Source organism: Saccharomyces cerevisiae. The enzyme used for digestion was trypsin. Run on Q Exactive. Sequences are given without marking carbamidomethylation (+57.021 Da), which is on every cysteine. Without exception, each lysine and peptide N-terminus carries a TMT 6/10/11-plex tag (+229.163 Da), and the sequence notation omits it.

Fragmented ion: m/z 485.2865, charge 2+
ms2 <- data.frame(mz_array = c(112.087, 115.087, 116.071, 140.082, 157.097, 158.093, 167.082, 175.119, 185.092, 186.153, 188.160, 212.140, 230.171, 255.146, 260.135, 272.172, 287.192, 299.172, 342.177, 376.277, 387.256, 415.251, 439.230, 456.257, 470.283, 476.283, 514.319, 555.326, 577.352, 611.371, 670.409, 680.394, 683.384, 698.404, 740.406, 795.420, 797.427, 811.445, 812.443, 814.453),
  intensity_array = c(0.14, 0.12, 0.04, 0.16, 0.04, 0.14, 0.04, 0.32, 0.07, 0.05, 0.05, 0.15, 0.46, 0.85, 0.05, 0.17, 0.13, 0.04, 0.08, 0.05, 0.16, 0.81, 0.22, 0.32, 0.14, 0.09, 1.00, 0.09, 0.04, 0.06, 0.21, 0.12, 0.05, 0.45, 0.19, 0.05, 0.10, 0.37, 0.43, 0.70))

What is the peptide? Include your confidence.
GQVPSPR
Estimated probability: 99%

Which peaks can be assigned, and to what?
514.319 is b3, 255.146 is y2-17, 415.251 is b2, 230.171 is whole tag, 698.404 is b5, 175.119 is y1, 456.257 is y4, 439.230 is y4-17, 670.409 is a5, 272.172 is y2, 387.256 is a2, 112.087 is Imm-R-17, 158.093 is y1-17, 287.192 is b1, 680.394 is b5-18, 476.283 is p-18^2, 555.326 is y5, 342.177 is y3-17, 185.092 is int PS, 611.371 is b4, 683.384 is y6, 167.082 is int PS-18, 157.097 is int PS-28